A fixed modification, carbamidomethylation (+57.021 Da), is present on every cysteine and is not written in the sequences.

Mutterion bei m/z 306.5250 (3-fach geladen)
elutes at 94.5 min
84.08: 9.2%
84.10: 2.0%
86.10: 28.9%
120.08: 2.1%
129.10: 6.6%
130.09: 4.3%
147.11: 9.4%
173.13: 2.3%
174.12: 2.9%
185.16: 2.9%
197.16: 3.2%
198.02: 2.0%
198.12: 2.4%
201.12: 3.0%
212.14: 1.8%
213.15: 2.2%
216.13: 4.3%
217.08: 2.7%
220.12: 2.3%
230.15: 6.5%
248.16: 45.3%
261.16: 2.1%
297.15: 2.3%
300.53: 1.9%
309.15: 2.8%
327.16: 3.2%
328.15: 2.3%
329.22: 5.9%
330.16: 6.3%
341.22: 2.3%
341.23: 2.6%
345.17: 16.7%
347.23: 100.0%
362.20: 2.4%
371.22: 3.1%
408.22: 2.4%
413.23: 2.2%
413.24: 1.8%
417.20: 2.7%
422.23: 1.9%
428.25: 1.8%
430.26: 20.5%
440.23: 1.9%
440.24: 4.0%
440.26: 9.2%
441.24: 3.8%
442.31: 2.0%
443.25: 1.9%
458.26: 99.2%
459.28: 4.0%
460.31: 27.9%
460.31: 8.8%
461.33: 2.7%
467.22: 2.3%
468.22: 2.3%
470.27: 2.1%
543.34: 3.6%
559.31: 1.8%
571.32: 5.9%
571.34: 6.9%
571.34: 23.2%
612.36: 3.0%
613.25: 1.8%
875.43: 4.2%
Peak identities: [(147.11, "y1 +K"), (248.16, "y2 +T"), (347.23, "y3 +V"), (174.12, "y3++"), (460.31, "y4 +L"), (345.17, "b3 +KSE"), (458.26, "b4 +I"), (571.34, "b5 +L"), (129.10, "y1-H2O"), (130.09, "y1-NH3"), (230.15, "y2-H2O"), (329.22, "y3-H2O"), (442.31, "y4-H2O"), (327.16, "b3-H2O"), (328.15, "b3-NH3"), (441.24, "b4-NH3"), (430.26, "a4"), (300.53, "precursor-H2O+++"), (201.12, "internal VT"), (217.08, "internal SE"), (330.16, "internal SEI"), (443.25, "internal SEIL")]
Putative peptide: KSEILVTK
Assignment confidence: confident, 99%
Alternatives: none found
Modifications: none
Molecular formula: C41H76N10O13
Calculated mass: 916.5593 Da
Mass error: -6.7 ppm
Share of listed intensity explained: 68%
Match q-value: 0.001

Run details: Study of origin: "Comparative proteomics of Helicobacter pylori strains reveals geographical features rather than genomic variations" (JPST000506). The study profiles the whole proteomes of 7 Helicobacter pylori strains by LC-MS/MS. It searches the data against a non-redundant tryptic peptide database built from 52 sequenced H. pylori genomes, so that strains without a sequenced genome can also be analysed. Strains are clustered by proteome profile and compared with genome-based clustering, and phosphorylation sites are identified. Protease for the digest: trypsin.